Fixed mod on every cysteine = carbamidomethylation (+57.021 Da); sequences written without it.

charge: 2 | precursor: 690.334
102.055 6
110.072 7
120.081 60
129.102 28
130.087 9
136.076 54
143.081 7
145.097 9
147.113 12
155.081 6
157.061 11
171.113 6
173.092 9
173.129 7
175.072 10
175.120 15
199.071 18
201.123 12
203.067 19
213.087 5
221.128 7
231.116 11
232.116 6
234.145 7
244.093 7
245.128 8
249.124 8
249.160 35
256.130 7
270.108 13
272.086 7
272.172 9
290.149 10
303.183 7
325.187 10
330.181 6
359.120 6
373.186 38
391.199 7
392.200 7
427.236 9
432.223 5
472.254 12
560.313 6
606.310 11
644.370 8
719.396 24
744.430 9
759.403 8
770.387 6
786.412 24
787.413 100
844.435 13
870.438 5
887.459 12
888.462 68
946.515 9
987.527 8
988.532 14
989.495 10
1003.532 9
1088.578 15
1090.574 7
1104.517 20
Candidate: SDSSGGGILSDVASK
Probability: 90%
PTMs: none | Calculated monoisotopic mass: 1378.6576 Da | Bonds covered: 8 of 14 | Neutral mass: 1378.653 Da
Peak annotations:
y1-H2O: 129.102
y1-NH3: 130.087
y1: 147.113
a2: 175.072
b2: 203.067
y2: 234.145
b3-H2O: 272.086
b4-H2O: 359.120
y6: 606.310
y7: 719.396
y10: 946.515
y11: 1003.532
y12: 1090.574

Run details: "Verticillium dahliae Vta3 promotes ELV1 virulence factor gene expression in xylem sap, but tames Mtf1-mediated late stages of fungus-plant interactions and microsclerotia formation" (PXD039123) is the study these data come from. Sample organism: Verticillium dahliae JR2. Conditions of this sample: strain: JR2; material: mycelium; medium: potato dextrose medium; time: 5 days growth; extract: GFP-Trap pull-down eluate. Digestion: trypsin. Tandem mass spectra were obtained on Q Exactive HF. Processing: isotope clusters collapsed and converted to charge 1; other peaks left as measured.